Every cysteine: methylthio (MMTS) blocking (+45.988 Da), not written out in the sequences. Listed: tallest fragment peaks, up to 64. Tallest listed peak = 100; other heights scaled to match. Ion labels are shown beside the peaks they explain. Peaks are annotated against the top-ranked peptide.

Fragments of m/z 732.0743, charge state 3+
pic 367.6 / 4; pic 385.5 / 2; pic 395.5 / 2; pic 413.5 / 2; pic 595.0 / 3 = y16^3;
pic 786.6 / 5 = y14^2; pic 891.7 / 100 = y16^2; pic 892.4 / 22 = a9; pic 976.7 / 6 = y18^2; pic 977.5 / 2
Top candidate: ELGIPLPAELGYDKPELALR, probability 60%

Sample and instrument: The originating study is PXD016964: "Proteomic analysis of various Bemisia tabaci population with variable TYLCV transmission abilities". The analysed material came from Bemisia tabaci. Experimental condition: material: whole adult insects; medium: cotton seedlings. The peptides come from proteins digested with trypsin. Acquisition instrument: LTQ Orbitrap Velos. MS2 resolution: low (0.5 m/z tolerance).